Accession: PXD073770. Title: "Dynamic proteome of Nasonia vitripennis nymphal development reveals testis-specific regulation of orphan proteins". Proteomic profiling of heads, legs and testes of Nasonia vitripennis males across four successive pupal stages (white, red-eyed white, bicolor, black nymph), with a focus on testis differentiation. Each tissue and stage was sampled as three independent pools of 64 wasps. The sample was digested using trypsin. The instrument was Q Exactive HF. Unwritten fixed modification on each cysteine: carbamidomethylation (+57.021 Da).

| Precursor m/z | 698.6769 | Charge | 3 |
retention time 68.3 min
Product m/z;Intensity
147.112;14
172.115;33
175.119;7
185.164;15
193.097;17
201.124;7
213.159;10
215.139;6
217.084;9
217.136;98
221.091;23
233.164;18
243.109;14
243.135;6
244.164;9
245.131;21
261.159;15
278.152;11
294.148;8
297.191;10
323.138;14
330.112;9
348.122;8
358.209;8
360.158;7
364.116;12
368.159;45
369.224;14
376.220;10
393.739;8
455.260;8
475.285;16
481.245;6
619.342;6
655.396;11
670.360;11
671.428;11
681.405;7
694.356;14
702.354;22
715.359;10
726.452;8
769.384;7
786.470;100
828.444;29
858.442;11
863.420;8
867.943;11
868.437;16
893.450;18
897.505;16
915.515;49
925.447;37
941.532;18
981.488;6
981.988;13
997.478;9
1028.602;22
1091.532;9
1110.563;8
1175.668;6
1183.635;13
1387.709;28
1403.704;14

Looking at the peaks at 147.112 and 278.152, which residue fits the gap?
With a residue mass of 131.040, methionine (M) matches the gap of 131.040.

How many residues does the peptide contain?
18 residues long.

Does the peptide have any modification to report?
Yes: oxidation on M5.

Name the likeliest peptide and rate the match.
MLDTM(+15.99)VPAKDIEDVEIMK
Match confidence: 99%

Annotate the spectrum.
  217.136 a2+
  925.447 y16++
  1387.709 y12+
  245.131 b2+
  893.450 y16-CH4SO++
  694.356 y12++
  147.112 y1+
  981.988 y17++
  364.116 DTM(+15.99) internal
  278.152 y2+
  297.191 PAK internal
  1091.532 y9+
  863.420 y7+
  360.158 b3+
  619.342 y5+

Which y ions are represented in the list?
y1, y2, y5, y7, y9, y12, y16 and y17.

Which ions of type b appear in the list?
b2 and b3.